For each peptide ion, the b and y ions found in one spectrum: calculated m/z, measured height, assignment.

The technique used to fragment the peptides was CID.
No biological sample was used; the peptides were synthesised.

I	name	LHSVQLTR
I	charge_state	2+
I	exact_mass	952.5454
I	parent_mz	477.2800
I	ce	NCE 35
703.410,"999" (y6)
251.150,"541" (b2)
420.738,"356" (y7++)
616.378,"175" (y5)
338.182,"155" (b3)
437.251,"135" (b4)
517.309,"92" (y4)
175.119,"81" (y1)
390.224,"71" (b7++)
678.393,"58" (b6)
276.167,"51" (y2)
779.441,"47" (b7)
389.251,"46" (y3)
565.309,"34" (b5)
840.469,"26" (y7)
219.129,"17" (b4++)
283.158,"16" (b5++)
259.158,"16" (y4++)
352.208,"15" (y6++)
//

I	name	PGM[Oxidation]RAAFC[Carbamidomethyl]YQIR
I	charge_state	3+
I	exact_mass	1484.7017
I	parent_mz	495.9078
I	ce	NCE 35
694.832,"999" (y11++)
579.325,"877" (y4)
454.199,"566" (b8++)
666.321,"563" (y10++)
739.356,"539" (y5)
599.760,"516" (b10++)
600.292,"516" (b6)
416.262,"484" (y3)
374.184,"364" (b7++)
300.650,"345" (b6++)
370.181,"281" (y5++)
443.716,"226" (y6++)
479.234,"203" (y7++)
747.361,"191" (b7)
458.218,"154" (b4)
288.203,"143" (y2)
175.119,"97" (y1)
592.803,"96" (y9++)
529.255,"86" (b5)
656.302,"72" (b11++)
886.424,"66" (y6)
290.166,"48" (y4++)
265.131,"46" (b5++)
907.391,"32" (b8)
1070.455,"27" (b9)
155.081,"25" (b2)
957.461,"12" (y7)
1028.498,"6" (y8)
1198.513,"6" (b10)
302.117,"5" (b3)
//

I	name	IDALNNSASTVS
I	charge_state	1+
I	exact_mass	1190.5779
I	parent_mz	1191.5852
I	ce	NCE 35
1086.543,"999" (b11)
987.474,"130" (b10)
799.394,"115" (b8)
963.474,"69" (y10)
892.437,"65" (y9)
886.427,"57" (b9)
641.325,"56" (b6)
779.353,"45" (y8)
728.357,"45" (b7)
665.310,"36" (y7)
527.282,"20" (b5)
551.267,"16" (y6)
413.239,"10" (b4)
464.235,"8" (y5)
393.198,"2" (y4)
1078.501,"1" (y11)
//

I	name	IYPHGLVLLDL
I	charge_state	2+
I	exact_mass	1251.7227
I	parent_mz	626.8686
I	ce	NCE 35
561.321,"999" (b10++)
1006.608,"544" (b9)
976.583,"411" (y9)
893.524,"384" (b8)
780.440,"330" (b7)
247.129,"242" (y2)
681.372,"153" (b6)
503.808,"144" (b9++)
277.155,"126" (b2)
473.297,"117" (y4)
447.266,"104" (b8++)
488.795,"95" (y9++)
572.365,"93" (y5)
360.213,"82" (y3)
1121.635,"77" (b10)
570.327,"45" (y10++)
511.266,"35" (b4)
742.471,"17" (y7)
568.288,"14" (b5)
1139.646,"10" (y10)
390.724,"7" (b7++)
685.449,"5" (y6)
879.530,"5" (y8)
440.269,"4" (y8++)
374.207,"2" (b3)
341.190,"1" (b6++)
//

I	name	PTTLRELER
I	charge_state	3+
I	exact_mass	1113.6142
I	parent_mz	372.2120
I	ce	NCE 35
509.288,"999" (y8++)
458.764,"473" (y7++)
199.108,"45" (b2)
408.240,"38" (y6++)
175.119,"36" (y1)
351.698,"30" (y5++)
470.759,"16" (b8++)
285.174,"14" (b5++)
546.288,"12" (y4)
417.246,"11" (y3)
304.162,"9" (y2)
349.695,"8" (b6++)
300.155,"5" (b3)
406.237,"4" (b7++)
413.239,"3" (b4)
815.473,"1" (y6)
209.126,"1" (y3++)
811.467,"1" (b7)
569.341,"1" (b5)
698.383,"1" (b6)
273.648,"1" (y4++)
//

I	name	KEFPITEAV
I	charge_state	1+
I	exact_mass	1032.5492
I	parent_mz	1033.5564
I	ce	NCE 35
916.477,"999" (b8)
845.440,"797" (b7)
629.350,"646" (y6)
776.419,"448" (y7)
615.350,"343" (b5)
716.398,"290" (b6)
405.213,"100" (b3)
905.461,"39" (y8)
419.214,"27" (y4)
502.266,"14" (b4)
532.298,"9" (y5)
//